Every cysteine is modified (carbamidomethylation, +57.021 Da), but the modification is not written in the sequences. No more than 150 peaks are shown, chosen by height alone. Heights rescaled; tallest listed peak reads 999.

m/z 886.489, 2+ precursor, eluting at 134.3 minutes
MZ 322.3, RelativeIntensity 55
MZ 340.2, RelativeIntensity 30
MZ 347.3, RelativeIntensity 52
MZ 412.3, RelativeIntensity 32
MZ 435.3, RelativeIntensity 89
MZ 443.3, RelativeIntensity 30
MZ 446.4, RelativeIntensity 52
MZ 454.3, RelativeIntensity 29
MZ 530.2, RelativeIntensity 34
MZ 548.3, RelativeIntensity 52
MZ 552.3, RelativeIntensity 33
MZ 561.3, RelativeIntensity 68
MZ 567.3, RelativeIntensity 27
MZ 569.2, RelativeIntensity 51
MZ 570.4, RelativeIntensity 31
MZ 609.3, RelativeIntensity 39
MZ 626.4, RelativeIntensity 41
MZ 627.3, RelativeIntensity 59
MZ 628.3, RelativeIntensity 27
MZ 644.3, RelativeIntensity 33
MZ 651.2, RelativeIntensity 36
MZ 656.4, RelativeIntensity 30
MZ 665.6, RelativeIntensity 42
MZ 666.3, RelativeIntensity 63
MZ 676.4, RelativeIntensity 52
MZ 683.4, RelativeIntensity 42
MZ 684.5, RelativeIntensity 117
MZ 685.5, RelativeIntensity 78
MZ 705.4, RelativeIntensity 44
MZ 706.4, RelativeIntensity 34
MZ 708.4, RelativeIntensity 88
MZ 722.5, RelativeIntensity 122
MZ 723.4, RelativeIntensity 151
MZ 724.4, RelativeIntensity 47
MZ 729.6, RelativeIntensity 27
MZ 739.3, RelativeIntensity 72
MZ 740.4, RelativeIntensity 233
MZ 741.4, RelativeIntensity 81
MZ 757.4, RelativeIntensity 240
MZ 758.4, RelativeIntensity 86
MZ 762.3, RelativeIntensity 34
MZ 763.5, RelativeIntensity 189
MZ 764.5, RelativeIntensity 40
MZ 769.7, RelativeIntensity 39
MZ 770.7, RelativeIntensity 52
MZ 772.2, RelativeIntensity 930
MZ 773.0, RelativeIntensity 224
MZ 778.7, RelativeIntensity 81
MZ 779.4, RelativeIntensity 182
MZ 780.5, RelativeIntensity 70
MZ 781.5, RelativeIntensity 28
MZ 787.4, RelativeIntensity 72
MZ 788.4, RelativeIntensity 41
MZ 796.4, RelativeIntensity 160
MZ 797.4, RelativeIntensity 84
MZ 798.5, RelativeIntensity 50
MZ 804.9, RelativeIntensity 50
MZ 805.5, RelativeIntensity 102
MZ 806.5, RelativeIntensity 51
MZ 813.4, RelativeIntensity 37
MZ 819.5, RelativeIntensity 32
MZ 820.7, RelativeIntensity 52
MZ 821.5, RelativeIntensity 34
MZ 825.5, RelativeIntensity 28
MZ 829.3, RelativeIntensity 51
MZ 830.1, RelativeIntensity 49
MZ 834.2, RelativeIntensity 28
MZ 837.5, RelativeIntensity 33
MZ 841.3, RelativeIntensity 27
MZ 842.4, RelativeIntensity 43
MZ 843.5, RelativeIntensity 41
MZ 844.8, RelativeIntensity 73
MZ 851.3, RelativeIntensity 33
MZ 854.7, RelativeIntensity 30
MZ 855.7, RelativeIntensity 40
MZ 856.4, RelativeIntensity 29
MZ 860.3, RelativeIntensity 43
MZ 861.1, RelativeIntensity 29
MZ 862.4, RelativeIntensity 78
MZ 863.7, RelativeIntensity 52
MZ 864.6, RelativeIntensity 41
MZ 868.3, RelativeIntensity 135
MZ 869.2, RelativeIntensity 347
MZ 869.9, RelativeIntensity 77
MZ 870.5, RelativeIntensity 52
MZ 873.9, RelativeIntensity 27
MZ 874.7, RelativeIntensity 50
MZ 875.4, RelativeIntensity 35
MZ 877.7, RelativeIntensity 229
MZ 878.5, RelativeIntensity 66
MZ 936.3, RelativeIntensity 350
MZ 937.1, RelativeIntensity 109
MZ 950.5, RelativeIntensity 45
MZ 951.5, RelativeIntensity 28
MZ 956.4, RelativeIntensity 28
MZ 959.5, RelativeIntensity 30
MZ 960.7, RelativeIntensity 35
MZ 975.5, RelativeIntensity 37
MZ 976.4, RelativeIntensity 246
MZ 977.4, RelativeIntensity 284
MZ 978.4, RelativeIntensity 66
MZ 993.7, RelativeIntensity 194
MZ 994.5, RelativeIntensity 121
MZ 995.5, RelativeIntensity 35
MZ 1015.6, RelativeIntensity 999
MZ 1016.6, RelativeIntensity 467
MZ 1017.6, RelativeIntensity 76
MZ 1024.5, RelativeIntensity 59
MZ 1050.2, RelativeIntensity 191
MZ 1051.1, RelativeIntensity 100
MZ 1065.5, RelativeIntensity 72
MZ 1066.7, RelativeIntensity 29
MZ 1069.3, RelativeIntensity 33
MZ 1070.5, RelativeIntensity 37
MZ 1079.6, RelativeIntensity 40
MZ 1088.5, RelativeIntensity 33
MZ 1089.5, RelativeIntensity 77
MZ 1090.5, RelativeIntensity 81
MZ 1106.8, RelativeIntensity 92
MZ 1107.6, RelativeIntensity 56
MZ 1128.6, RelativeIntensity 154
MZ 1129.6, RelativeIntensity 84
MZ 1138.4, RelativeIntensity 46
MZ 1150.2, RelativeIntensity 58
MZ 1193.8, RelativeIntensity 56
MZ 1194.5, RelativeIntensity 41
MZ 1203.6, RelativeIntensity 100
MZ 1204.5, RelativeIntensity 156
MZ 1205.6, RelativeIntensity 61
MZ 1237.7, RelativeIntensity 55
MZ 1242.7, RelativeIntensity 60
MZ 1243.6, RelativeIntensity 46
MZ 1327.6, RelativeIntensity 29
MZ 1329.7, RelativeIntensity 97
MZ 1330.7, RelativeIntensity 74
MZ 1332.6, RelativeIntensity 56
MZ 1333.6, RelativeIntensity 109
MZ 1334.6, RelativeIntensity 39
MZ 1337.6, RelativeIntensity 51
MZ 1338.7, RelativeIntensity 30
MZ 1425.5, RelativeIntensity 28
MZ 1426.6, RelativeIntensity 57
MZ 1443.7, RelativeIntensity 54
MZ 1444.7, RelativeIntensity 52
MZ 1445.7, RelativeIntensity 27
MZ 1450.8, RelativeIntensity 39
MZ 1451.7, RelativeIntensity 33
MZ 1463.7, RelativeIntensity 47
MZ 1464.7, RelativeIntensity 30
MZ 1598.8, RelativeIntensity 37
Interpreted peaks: 322.3 -> y2, 435.3 -> y3, 548.3 -> y4, 676.4 -> y5, 805.5 -> y6, 1015.6 -> y8, 1128.6 -> y9, 1242.7 -> y10, 1329.7 -> y11, 1443.7 -> y12, 722.5 -> y12++, 779.4 -> y13++, 443.3 -> b4, 530.2 -> b5, 644.3 -> b6, 757.4 -> b7, 1337.6 -> b12, 1450.8 -> b13, 787.4 -> y6-H2O, 627.3 -> b6-NH3, 739.3 -> b7-H2O, 740.4 -> b7-NH3, 950.5 -> b9-NH3, 1079.6 -> b10-NH3, 877.7 -> precursor-H2O++, 628.3 -> b6-NH3 isotope, 741.4 -> b7-NH3 isotope, 758.4 -> b7 isotope, 806.5 -> y6 isotope, 951.5 -> b9-NH3 isotope, 1016.6 -> y8 isotope, 1129.6 -> y9 isotope, 1243.6 -> y10 isotope, 1330.7 -> y11 isotope, 1338.7 -> b12 isotope, 1444.7 -> y12 isotope, 1451.7 -> b13 isotope
Assignment: TNINSNLPIEQIIFR (99%)
PTMs: none
Elemental formula: C79H130N22O24
Monoisotopic mass: 1770.9628 Da
Backbone bonds with an ion: 11 of 14
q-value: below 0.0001
Protein match: Deleted in malignant brain tumors 1 protein (A0A8W8NNA0)
Residues: 1936-1950
Species: Magallana gigas
Stretches of unproven order: T1-N2, P8-I9, F14-R15

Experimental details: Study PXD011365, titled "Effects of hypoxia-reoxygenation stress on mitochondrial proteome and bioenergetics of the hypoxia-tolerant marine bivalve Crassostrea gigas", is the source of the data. The sample was obtained from Magallana gigas. Recorded for this sample: material: gill mitochondria; extract: phosphoprotein-enriched mitochondrial proteins. Protease: trypsin. Ions fragmented via CID. Fragments were measured at unit resolution, so match them within 0.5 m/z.